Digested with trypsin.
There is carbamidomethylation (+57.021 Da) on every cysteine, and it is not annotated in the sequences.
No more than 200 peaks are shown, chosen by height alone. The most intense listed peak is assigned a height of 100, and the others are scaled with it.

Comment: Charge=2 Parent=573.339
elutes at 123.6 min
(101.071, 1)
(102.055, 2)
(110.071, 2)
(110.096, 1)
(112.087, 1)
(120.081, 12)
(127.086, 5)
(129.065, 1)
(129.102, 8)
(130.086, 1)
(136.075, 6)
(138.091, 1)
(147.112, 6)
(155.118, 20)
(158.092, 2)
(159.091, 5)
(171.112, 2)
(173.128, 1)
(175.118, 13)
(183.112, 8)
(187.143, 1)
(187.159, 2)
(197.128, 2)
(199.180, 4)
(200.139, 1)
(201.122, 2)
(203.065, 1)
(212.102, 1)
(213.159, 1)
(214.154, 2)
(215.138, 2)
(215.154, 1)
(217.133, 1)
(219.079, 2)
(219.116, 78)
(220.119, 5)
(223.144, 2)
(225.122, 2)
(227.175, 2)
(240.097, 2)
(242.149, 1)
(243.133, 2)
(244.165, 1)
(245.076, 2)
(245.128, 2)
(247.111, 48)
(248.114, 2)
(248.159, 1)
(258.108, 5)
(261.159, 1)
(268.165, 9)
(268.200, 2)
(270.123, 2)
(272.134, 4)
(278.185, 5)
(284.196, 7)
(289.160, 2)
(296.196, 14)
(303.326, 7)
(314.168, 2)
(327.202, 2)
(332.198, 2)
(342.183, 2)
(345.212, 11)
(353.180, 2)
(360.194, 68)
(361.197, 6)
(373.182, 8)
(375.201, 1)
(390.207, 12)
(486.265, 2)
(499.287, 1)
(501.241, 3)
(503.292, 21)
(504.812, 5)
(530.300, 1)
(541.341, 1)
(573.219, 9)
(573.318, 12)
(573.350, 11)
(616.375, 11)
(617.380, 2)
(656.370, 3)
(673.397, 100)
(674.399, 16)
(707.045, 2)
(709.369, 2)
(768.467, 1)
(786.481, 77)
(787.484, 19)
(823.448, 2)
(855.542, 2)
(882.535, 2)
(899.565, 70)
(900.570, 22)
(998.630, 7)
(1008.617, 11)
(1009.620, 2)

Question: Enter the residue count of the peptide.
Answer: It has 10 residues.

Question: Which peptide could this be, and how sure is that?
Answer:
- M[+15.9949]VLLGIITNR | secure, 99%

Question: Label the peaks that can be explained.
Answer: 112.087 is immonium R-NH3 | 158.092 is y1-NH3 | 171.112 is int LG | 175.118 is y1 | 183.112 is b2-CH4SO | 187.143 is int IT-CO | 197.128 is int IT-H2O | 199.180 is int LL-CO | 213.159 is int VL | 215.138 is int IT | 219.116 is a2 | 220.119 is a2 M+1 | 227.175 is int LL | 247.111 is b2 | 248.114 is b2 M+1 | 272.134 is y2-NH3 | 284.196 is int LLG | 289.160 is y2 | 296.196 is b3-CH4SO | 332.198 is a3 | 342.183 is b3-H2O | 360.194 is b3 | 361.197 is b3 M+1 | 373.182 is y3-NH3 | 390.207 is y3 | 486.265 is y4-NH3 | 503.292 is y4 | 530.300 is b5 | 541.341 is precursor-CH4SO 2+ | 616.375 is y5 | 617.380 is y5 M+1 | 656.370 is y6-NH3 | 673.397 is y6 | 674.399 is y6 M+1 | 768.467 is y7-H2O | 786.481 is y7 | 787.484 is y7 M+1 | 882.535 is y8-NH3 | 899.565 is y8 | 900.570 is y8 M+1 | 998.630 is y9

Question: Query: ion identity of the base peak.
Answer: That peak, m/z 673.397, is y6: the last 6 residues (GIITNR), charge 1+.

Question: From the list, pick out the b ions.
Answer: b2, b3 and b5.